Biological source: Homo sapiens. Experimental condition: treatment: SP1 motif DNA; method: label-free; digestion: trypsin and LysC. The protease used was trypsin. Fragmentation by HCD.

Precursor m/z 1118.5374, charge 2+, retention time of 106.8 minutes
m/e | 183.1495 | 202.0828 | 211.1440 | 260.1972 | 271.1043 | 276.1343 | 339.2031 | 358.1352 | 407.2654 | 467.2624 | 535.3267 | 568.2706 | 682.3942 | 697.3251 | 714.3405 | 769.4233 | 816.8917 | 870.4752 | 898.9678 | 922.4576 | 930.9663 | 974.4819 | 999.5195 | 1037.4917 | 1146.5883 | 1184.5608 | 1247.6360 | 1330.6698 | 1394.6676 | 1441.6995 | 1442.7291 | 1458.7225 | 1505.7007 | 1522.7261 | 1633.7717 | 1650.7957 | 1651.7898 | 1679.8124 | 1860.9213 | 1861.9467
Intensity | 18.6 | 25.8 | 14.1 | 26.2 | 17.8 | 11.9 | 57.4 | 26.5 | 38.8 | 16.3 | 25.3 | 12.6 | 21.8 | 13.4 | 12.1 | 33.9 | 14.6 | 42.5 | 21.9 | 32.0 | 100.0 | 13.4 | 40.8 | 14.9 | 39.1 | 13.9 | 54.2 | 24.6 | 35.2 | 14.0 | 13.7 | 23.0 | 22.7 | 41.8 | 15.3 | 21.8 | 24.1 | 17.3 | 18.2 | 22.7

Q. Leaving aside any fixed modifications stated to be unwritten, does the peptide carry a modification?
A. Yes. Mods: oxidation on M9.

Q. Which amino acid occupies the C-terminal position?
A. Residue: lysine (K).

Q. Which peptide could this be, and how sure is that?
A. SNSSPLQQM[Oxidation]TFETSFQFLK (prob. 99%)

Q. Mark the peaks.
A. y15^2 = 930.9663, int PLQ = 339.2031, y10 = 1247.6360, y7 = 870.4752, y12 = 1522.7261, y8 = 999.5195, y9 = 1146.5883, y3 = 407.2654, y11 = 1394.6676, y6 = 769.4233, y15-17^2 = 922.4576, b4-18 = 358.1352, y2 = 260.1972, b2 = 202.0828, y4 = 535.3267, y11-64 = 1330.6698, y13 iso1 = 1651.7898, y12-64 = 1458.7225, y12-17 = 1505.7007, y15-64^2 = 898.9678, y13 = 1650.7957, y5 = 682.3942, int PL-28 = 183.1495, y15 = 1860.9213, b3-18 = 271.1043, int PLQQ = 467.2624, y13-17 = 1633.7717, y13-18^2 = 816.8917, int PL = 211.1440, b7-17 = 697.3251, y16^2 = 974.4819, b6-18 = 568.2706, b7 = 714.3405, int FQ = 276.1343

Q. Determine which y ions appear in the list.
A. y2, y3, y4, y5, y6, y7, y8, y9, y10, y11, y12, y13, y15 and y16.

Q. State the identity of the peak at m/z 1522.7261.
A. Peak m/z 1522.7261 -> y12: the last 12 residues (QMTFETSFQFLK), charge 1+.